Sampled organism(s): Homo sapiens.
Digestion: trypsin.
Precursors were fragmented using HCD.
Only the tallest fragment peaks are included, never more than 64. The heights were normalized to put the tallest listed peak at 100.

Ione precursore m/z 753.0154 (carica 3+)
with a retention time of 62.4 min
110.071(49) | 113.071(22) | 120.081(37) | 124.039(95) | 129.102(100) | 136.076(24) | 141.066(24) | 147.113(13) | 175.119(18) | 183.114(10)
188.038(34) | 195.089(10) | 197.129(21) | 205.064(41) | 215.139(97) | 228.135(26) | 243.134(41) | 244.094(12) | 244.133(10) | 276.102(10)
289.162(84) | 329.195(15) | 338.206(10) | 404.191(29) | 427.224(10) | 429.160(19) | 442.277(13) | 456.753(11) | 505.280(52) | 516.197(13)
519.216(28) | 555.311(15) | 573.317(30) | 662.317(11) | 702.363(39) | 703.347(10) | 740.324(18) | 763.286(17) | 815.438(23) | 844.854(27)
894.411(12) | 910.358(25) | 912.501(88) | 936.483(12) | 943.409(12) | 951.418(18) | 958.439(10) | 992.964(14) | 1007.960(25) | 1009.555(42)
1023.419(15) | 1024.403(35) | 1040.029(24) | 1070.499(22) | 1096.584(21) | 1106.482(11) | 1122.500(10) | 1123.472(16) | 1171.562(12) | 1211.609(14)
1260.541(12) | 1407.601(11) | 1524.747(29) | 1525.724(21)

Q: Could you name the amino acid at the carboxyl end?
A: Arginine (R).

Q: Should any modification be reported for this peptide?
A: Yes, it has deamidation on N16.

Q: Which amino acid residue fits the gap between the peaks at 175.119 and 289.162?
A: The difference is 114.043, which corresponds to asparagine (N), residue mass 114.043.

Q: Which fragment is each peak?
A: {"imm H": 110.07, "imm F": 120.08, "y1": 175.12, "a2": 215.14, "b2": 243.13, "y2": 289.16, "b3-H2O": 338.21, "y3": 404.19, "y4": 519.22, "y6": 763.29, "y14 2+": 844.85, "y7": 910.36, "y16 2+": 951.42, "y17 2+": 1007.96, "y8": 1024.40, "y9": 1123.47, "y10": 1260.54, "y11": 1407.60}

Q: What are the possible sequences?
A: EIINVGHSFHVNFEDN(+0.98)DNR
Estimated probability: 99%
Alternatives: none

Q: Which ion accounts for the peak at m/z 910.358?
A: The peak at m/z 910.358 is assigned to y7, which represents the last 7 residues (FEDNDNR), charge 1+.

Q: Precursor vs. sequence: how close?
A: Taking 753.0138 as the calculated m/z, the error equals +2.1 ppm.

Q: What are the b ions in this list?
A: b2.

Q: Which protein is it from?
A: Carbonic anhydrase 1 (CA1, P00915), residues 59 to 77.